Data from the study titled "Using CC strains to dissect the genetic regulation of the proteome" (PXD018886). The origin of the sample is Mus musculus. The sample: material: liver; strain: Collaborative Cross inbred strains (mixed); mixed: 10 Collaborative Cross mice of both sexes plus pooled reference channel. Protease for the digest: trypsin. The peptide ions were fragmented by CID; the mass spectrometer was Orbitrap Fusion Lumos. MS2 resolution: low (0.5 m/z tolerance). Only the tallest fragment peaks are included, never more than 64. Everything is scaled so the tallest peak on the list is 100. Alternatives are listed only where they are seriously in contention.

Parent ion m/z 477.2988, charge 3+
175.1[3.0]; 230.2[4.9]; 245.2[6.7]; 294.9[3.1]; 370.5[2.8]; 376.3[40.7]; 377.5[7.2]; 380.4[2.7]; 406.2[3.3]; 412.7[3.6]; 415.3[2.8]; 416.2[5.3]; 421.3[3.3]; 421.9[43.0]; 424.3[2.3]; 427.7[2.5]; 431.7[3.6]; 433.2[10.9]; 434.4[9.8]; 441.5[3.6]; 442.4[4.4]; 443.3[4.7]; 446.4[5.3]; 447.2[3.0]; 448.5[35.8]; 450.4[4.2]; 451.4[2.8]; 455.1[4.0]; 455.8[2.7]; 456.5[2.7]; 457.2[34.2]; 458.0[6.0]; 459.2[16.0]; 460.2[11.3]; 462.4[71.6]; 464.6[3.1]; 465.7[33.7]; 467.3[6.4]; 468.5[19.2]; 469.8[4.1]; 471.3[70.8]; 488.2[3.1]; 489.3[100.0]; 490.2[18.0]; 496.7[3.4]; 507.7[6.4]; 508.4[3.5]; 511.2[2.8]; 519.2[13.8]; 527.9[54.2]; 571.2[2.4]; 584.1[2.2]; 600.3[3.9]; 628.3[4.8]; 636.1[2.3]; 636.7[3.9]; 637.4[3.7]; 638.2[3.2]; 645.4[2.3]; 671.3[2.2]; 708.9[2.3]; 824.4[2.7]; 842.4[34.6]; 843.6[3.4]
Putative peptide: [+229.1629]-ALGEANGVLK[+229.1629]
Estimated probability: 99%
Modified residues: a TMT 6/10/11-plex tag on the N-terminus and a TMT 6/10/11-plex tag on K10; Matched intensity: 50%; Bonds covered: 6 of 9; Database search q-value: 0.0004; Source protein: Transmembrane protein 214 (Tmem214, Q8BM55); Protein positions: 37-46; Taxon: Mus musculus; Observed mass: 1428.875 Da; Order not shown by the fragments: A1-E4
Fragment assignments:
175.1[3.0] ?; 230.2[4.9] ?; 245.2[6.7] ?; 294.9[3.1] ?; 370.5[2.8] ?; 376.3[40.7] y1; 377.5[7.2] ?; 380.4[2.7] y5++; 406.2[3.3] ?; 412.7[3.6] ?; 415.3[2.8] ?; 416.2[5.3] ?; 421.3[3.3] ?; 421.9[43.0] b7++; 424.3[2.3] ?; 427.7[2.5] ?; 431.7[3.6] ?; 433.2[10.9] ?; 434.4[9.8] ?; 441.5[3.6] ?; 442.4[4.4] ?; 443.3[4.7] a3; 446.4[5.3] ?; 447.2[3.0] ?; 448.5[35.8] ?; 450.4[4.2] ?; 451.4[2.8] ?; 455.1[4.0] ?; 455.8[2.7] ?; 456.5[2.7] ?; 457.2[34.2] ?; 458.0[6.0] ?; 459.2[16.0] ?; 460.2[11.3] ?; 462.4[71.6] b8-H2O++; 464.6[3.1] ?; 465.7[33.7] ?; 467.3[6.4] ?; 468.5[19.2] ?; 469.8[4.1] ?; 471.3[70.8] ?; 488.2[3.1] ?; 489.3[100.0] y2; 490.2[18.0] y2 M+1; 496.7[3.4] ?; 507.7[6.4] ?; 508.4[3.5] ?; 511.2[2.8] ?; 519.2[13.8] b9-H2O++ or b9-NH3++; 527.9[54.2] b9++; 571.2[2.4] ?; 584.1[2.2] ?; 600.3[3.9] b4; 628.3[4.8] ?; 636.1[2.3] ?; 636.7[3.9] ?; 637.4[3.7] ?; 638.2[3.2] ?; 645.4[2.3] y4; 671.3[2.2] b5; 708.9[2.3] ?; 824.4[2.7] ?; 842.4[34.6] b7; 843.6[3.4] b7 M+1